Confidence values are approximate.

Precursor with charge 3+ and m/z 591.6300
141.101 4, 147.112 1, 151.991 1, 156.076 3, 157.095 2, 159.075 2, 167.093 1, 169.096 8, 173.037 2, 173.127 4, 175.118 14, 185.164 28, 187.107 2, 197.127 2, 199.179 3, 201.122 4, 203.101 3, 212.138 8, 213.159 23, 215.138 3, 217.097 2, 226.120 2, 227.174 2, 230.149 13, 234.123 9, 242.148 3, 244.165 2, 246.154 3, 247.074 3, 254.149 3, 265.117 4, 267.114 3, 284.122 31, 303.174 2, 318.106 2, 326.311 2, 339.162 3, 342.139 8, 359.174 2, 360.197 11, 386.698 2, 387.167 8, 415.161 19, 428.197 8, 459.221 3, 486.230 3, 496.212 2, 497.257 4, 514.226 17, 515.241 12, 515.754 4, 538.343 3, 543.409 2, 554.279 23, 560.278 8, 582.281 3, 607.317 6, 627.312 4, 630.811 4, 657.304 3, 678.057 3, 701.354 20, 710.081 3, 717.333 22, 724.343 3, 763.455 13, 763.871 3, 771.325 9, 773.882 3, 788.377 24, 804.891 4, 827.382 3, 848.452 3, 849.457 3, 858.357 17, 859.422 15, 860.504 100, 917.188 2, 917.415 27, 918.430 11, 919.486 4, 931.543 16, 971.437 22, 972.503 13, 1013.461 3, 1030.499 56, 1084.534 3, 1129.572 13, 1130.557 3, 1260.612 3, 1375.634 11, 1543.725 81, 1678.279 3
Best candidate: TKPADMVIEAYGHGQR (prob. 0.99)
PTMs: none | Elemental formula: C76H121N23O24S | Calculated monoisotopic mass: 1771.8676 Da | Bond coverage: 13 of 15 | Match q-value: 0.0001 | Species: Homo sapiens | Stretches of unproven order: T1-K2, P3-A4
Assignments: 175.118: y1 | 212.138: b2-H2O | 230.149: b2 | 284.122: internal-PAD | 303.174: y2 | 359.174: y6++ | 360.197: y3 | 415.161: internal-PADM | 459.221: internal-DMVI | 497.257: y4 | 515.754: y9++ | 554.279: y5 | 627.312: internal-PADMVI | 630.811: y11++ | 717.333: y6 | 788.377: y7 | 917.415: y8 | 1013.461: y9-NH3 | 1030.499: y9 | 1129.572: y10 | 1260.612: y11 | 1375.634: y12 | 1543.725: y14

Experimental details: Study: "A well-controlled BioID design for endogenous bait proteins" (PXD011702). The biological source of the sample is Homo sapiens. For digestion, trypsin was used. For these measurements the instrument was Q Exactive. The software merged each recognised isotope cluster into one peak at charge 1.